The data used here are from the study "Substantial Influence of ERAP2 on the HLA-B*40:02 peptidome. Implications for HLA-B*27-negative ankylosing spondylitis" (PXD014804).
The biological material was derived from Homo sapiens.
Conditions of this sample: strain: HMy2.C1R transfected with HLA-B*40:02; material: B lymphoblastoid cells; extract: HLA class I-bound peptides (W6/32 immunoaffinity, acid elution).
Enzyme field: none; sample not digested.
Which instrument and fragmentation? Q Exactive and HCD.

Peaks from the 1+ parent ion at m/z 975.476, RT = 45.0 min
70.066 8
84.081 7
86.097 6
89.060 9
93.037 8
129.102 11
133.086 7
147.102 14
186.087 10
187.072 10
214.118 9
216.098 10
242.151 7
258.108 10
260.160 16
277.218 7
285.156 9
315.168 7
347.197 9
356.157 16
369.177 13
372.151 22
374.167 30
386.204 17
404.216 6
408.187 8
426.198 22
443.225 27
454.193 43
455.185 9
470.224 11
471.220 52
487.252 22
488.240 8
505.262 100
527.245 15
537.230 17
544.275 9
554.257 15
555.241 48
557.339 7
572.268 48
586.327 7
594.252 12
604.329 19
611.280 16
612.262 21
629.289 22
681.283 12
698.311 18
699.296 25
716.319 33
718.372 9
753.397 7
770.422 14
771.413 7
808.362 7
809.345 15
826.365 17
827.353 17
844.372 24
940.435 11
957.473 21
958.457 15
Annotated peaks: 260.160 (y2 +QL), 347.197 (y3 +S), 404.216 (y4 +G), 505.262 (y5 +T), 604.329 (y6 +V), 718.372 (y7 +N), 187.072 (b2 +GE), 258.108 (b3 +A), 372.151 (b4 +N), 471.220 (b5 +V), 572.268 (b6 +T), 629.289 (b7 +G), 716.319 (b8 +S), 844.372 (b9 +Q), 242.151 (y2-H2O), 386.204 (y4-H2O), 487.252 (y5-H2O), 488.240 (y5-NH3), 454.193 (b5-NH3), 554.257 (b6-H2O), 555.241 (b6-NH3), 611.280 (b7-H2O), 612.262 (b7-NH3), 698.311 (b8-H2O), 699.296 (b8-NH3), 826.365 (b9-H2O), 827.353 (b9-NH3), 443.225 (a5), 544.275 (a6), 957.473 (parent-H2O), 958.457 (parent-NH3), 186.087 (int. AN), 214.118 (int. NV), 216.098 (int. SQ), 285.156 (int. ANV), 315.168 (int. NVT), 374.167 (int. TGSQ), 86.097 (imm. L/I)
Call: GEANVTGSQL
Estimated probability: 99%
Close rivals: none in contention
Share of listed intensity explained: 74%; Bonds covered: 8 of 9; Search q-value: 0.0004; Precursor neutral mass: 974.469 Da; Order taken from the database: G1-E2